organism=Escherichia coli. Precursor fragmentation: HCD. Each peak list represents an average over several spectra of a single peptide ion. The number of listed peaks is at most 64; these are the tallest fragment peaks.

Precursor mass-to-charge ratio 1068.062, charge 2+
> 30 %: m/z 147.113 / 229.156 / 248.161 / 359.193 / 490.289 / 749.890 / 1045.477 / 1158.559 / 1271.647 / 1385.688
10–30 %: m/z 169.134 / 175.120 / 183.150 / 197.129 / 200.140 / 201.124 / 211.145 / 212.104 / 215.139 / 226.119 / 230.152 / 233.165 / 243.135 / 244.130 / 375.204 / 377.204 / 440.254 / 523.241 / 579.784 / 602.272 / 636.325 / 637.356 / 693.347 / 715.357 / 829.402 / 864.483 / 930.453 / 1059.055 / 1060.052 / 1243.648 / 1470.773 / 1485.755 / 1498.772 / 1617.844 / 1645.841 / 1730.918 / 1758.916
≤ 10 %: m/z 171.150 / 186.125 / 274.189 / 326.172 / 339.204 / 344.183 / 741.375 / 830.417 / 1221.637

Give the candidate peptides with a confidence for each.
RGEMQLNTDIINLFLETK - very high, 99%

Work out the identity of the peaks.
147.11 (y1), 248.16 (y2), 377.20 (y3), 490.29 (y4), 637.36 (y5), 864.48 (y7), 602.27 (b5), 715.36 (b6), 829.40 (b7), 930.45 (b8), 1045.48 (b9), 523.24 (b9(2+)), 1158.56 (b10), 579.78 (b10(2+)), 1271.65 (b11), 636.33 (b11(2+)), 1385.69 (b12), 693.35 (b12(2+)), 1498.77 (b13), 749.89 (b13(2+)), 1645.84 (b14), 1758.92 (b15), 230.15 (y2-18), 359.19 (y3-18), 741.38 (b13-17(2+)), 1243.65 (a11), 1470.77 (a13), 1617.84 (a14), 1730.92 (a15), 1059.06 (p-18(2+)), 215.14 (internal LE-28), 243.14 (internal LE), 326.17 (internal LET-18), 344.18 (internal LET), 375.20 (internal NLF), 830.42 (b7 isotope)

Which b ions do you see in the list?
b5, b6, b7, b8, b9, b10, b11, b12, b13, b14 and b15.

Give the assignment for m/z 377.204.
At m/z 377.204: y3, corresponding to the last 3 residues (ETK), charge 1+.